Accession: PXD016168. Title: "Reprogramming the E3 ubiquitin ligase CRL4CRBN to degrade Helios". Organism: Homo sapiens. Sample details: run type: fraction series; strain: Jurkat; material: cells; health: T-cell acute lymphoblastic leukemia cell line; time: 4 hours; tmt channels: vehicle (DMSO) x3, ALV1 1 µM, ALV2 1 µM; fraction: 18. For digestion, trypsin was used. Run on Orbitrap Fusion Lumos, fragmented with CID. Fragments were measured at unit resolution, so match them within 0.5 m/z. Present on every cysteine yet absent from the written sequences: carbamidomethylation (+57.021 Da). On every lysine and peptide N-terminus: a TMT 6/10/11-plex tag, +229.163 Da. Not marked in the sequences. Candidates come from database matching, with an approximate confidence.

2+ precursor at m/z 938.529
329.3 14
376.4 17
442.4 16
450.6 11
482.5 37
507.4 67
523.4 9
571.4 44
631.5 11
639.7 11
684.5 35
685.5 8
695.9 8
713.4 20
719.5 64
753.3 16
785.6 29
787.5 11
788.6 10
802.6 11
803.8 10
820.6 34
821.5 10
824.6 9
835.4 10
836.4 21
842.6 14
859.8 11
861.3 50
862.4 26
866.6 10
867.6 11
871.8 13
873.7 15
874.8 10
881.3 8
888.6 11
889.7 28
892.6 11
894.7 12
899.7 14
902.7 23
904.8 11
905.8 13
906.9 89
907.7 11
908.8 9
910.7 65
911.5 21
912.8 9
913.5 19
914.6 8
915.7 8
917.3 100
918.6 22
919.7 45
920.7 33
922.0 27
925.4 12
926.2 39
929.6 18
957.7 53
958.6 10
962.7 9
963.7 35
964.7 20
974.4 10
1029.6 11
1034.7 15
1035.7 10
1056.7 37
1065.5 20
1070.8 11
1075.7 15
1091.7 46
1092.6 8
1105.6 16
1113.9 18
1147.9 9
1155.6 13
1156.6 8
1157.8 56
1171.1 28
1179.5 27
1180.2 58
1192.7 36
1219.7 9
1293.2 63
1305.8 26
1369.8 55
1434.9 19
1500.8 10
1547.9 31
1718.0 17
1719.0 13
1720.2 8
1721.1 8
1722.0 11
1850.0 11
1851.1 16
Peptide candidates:
#1 VIELTGDVTPDMK (confidence 0.99)
PTMs: only the fixed ones
Chemical formula: C77[13C]8H144N16[15N]2O26S
Calculated mass: 1875.0429 Da
Explained intensity: 39%
Bonds covered: 11 of 12
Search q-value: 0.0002
Source protein: Activating signal cointegrator 1 complex subunit 3 (ASCC3, Q8N3C0)
Residues: 1404-1416
Organism: Homo sapiens
Precursor neutral mass: 1875.043 Da
Interpreted peaks: 329.3 (b1); 376.4 (y1); 442.4 (b2); 507.4 (y2); 571.4 (b3); 684.5 (b4); 685.5 (b4 M+1); 719.5 (y4); 785.6 (b5); 820.6 (y5); 821.5 (y5 M+1); 824.6 (b6-H2O); 842.6 (b6); 919.7 (y6); 920.7 (y6 M+1); 929.6 (prec-H2O(2+)); 957.7 (b7); 958.6 (b7 M+1); 1034.7 (y7); 1035.7 (y7 M+1); 1056.7 (b8); 1091.7 (y8); 1092.6 (y8 M+1); 1157.8 (b9); 1192.7 (y9); 1305.8 (y10); 1369.8 (b11); 1434.9 (y11); 1500.8 (b12); 1547.9 (y12)